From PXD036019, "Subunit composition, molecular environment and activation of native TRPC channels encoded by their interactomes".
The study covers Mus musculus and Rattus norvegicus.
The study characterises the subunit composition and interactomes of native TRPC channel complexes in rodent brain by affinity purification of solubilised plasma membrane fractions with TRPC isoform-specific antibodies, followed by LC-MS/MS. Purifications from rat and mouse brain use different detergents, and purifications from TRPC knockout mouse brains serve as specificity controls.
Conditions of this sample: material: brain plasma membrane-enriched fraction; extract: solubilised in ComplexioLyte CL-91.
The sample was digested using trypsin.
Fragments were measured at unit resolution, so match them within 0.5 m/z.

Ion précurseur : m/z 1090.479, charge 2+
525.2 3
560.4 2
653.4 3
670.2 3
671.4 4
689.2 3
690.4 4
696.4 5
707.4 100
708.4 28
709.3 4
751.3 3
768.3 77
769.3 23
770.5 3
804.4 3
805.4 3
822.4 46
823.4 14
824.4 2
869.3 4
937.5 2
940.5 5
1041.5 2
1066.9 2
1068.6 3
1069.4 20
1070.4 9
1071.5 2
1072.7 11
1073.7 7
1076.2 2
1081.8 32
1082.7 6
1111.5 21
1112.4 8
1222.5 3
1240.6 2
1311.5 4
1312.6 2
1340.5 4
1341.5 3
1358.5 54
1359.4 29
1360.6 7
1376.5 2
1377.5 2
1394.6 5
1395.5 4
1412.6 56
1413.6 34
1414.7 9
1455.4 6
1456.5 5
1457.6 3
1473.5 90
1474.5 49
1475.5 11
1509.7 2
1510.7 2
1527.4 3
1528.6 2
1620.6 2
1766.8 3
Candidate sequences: {"(-17.03)-QREQQDTAESSDDFGSQLR": "99%"}
Modified residues: cyclisation to pyroglutamate on the N-terminus
Molecular formula: C87H134N28O38
Theoretical neutral mass: 2178.9414 Da
Matched intensity: 87%
Cleavages seen: 10 of 18
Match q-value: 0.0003
Observed mass: 2178.943 Da
Residues the ladder does not order: Q1-Q4, G15-R19
Fragment annotation:
525.2,b4
653.4,b5
689.2,y6-18
690.4,y6-17
707.4,y6
708.4,y6 isotope
751.3,b6-17
768.3,b6
769.3,b6 isotope
804.4,y7-18
822.4,y7
823.4,y7 isotope
869.3,b7
937.5,y8
940.5,b8
1041.5,a9
1069.4,b9
1070.4,b9 isotope
1081.8,precursor-18^2+
1111.5,y10
1112.4,y10 isotope
1222.5,y11-18
1240.6,y11
1311.5,y12
1312.6,y12 isotope
1340.5,b12-18
1358.5,b12
1359.4,b12 isotope
1394.6,y13-18
1412.6,y13
1413.6,y13 isotope
1455.4,b13-18
1473.5,b13
1474.5,b13 isotope
1509.7,y14-18
1620.6,b14
1766.8,y16-17